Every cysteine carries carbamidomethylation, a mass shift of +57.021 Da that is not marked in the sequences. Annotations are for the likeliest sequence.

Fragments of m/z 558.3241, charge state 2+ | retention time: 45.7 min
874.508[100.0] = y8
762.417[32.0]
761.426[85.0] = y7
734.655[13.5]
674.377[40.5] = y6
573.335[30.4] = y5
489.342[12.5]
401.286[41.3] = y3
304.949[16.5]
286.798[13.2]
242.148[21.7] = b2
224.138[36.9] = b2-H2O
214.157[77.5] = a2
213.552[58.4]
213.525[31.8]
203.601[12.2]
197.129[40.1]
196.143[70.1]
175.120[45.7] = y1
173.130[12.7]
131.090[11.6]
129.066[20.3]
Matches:
1) QILSTGDLLR (99%)
Chemical formula: C48H86N14O16
Theoretical neutral mass: 1114.6346 Da
Matched intensity: 58%
Cleavages seen: 6 of 9
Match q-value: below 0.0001
Source protein: Chaperone MoxR1 (moxR1, Q79FN7)

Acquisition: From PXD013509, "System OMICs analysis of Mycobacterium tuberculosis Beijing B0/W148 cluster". The sample originates from Mycobacterium tuberculosis. Proteogenomic and multi-omics characterisation of Mycobacterium tuberculosis strain RUS_B0, a representative of the Beijing B0/W148 cluster, compared with reference strain H37Rv. Label-free proteomics of cultured cells was combined with genome and RNA-seq data to find expression differences, correct gene start sites and identify new genes; the H37Rv proteome came from a separate dataset. Conditions of this sample: material: cells; medium: Middlebrook 7H9 with OADC; extract: whole-cell lysate, in-gel trypsin digest. The protease used was trypsin. The measurements were made on Q Exactive.